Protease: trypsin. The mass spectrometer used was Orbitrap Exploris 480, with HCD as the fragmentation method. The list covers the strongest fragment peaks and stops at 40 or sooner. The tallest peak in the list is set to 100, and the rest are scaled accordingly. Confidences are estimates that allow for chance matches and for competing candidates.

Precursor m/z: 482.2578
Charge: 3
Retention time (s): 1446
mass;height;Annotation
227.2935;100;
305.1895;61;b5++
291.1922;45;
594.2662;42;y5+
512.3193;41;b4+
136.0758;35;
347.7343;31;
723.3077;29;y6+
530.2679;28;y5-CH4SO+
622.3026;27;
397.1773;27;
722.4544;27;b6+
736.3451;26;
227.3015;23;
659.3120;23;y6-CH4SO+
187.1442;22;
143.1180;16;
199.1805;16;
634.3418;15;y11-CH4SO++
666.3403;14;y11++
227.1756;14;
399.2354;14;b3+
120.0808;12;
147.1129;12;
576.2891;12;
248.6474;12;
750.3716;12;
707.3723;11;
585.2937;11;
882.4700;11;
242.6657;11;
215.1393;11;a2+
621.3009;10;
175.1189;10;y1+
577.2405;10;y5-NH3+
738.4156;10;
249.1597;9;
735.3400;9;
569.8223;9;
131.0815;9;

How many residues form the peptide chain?
The peptide is 12 residues long.

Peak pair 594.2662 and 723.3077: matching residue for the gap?
The gap equals 129.0415 and corresponds to glutamate (E), which has a residue mass of 129.0426.

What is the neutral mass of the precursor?
Evaluating 3 × (m/z − 1.00728) gives 1443.752 Da.

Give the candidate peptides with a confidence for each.
IERLPLEGNTM[Oxidation]R 99%

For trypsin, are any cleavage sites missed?
The chain stayed uncut after R3, which makes 1.

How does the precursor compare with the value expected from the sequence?
The theoretical value, m/z 482.2574, yields a relative error of +0.8 ppm.

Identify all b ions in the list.
b3, b4, b5 and b6.